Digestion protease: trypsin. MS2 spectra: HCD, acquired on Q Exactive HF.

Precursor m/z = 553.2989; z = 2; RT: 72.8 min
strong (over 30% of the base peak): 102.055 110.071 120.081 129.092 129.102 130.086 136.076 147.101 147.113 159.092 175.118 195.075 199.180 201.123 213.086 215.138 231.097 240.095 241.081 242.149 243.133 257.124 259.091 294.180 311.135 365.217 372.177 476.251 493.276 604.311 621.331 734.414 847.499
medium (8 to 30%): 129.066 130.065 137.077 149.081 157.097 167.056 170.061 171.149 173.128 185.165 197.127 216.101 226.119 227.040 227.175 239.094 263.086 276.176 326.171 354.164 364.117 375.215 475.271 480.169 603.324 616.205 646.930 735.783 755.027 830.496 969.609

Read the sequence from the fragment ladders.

The precursor ion at m/z 553.2989 carries charge 2+, so its neutral mass is 1104.583 Da.

y ions: C-terminus first, starting mass water plus a proton (19.018):
y1 147.113: +128.095 = K
y2 294.180: +147.067 = F
y3 365.217: +71.037 = A
y4 493.276: +128.059 = Q
y5 621.331: +128.055 = Q
y6 734.414: +113.083 = L/I
y7 847.499: +113.085 = L/I
What remains between the final y ion and the whole peptide (MH+)? 258.09 = maybe E + E

Starting from a proton (1.007), the b series reads from the N-terminus:
b2 259.091: +258.084 = maybe E + E
b3 372.177: +113.086 = L/I

Combined: [258.084]LLQQAFK. These steps give only the mass of each gap. Any L could be I.

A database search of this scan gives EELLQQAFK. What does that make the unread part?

258.084 = EE (calculated 258.085)
Calculated mass 1104.582 Da; observed 1104.583 Da.

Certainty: secure
Fragment assignments:
y1 147.113
y2 294.180
y3 365.217
y4 493.276
y5 621.331
y6 734.414
y7 847.499
b2 259.091
b3 372.177
y1-H2O 129.102
y1-NH3 130.086
y4-NH3 476.251
y5-NH3 604.311
b2-H2O 241.081
b3-H2O 354.164
a1 102.055
a2 231.097
imm F 120.081